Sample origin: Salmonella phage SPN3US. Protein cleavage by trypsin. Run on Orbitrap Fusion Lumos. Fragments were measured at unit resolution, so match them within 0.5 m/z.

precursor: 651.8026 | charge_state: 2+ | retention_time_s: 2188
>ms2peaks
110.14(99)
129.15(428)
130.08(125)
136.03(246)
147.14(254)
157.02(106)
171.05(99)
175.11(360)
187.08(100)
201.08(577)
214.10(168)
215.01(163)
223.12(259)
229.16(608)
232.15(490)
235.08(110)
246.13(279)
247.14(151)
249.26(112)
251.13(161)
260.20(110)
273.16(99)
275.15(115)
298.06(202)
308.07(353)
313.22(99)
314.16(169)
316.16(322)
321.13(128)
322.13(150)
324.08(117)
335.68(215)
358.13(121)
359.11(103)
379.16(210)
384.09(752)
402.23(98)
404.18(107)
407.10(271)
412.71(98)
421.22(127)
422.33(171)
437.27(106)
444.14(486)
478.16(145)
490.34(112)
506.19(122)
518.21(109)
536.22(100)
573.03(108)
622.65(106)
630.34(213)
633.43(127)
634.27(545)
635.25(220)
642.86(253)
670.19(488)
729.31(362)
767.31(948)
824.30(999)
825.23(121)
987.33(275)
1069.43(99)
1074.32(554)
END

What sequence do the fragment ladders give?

The neutral mass is 1301.591 Da for the 2+ precursor at m/z 651.8026.

The y ions, taken from the C-terminus, build up from water plus a proton (19.018):
y1 175.11: +156.09 = R
y2 232.15: +57.04 = G
y4 444.14: +211.99 = perhaps D + P, or L/I + V (order unknown)
y5 573.03: +128.89 = E
y6 670.19: +97.16 = P
y7 767.31: +97.12 = P
y8 824.30: +56.99 = G
y9 987.33: +163.03 = Y
y10 1074.32: +86.99 = S
MH+ exceeds the last y ion by 228.28, corresponding to perhaps D + L/I, or E + V, or M + P, or N + N (order unknown)

b ladder, read from the N-terminal end, beginning with a proton (1.007):
b2 229.16: +228.15 = perhaps D + L/I, or E + V, or M + P, or N + N (order unknown)
b3 316.16: +87.00 = S
b5 536.22: +220.06 = perhaps G + Y (order unknown)

Reading, N- to C-terminus: {228.15}SYGPPE{211.99}GR (unresolved stretches are given as masses).

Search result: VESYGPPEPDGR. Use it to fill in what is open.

228.15 = VE (calculated 228.111)
211.99 = PD (calculated 212.080)
Peptide mass: 1301.589 Da (calculated).

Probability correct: 0.99
Fragment annotation:
y1 175.11
y2 232.15
y4 444.14
y5 573.03
y6 670.19
y6++ 335.68
y7 767.31
y7++ 384.09
y8 824.30
y8++ 412.71
y9 987.33
y10 1074.32
b2 229.16
b3 316.16
b5 536.22
y1-H2O 157.02
y2-H2O 214.10
b3-H2O 298.06
b5-H2O 518.21
a2 201.08
p-H2O++ 642.86
Imm-Y 136.03
y8 isotope 825.23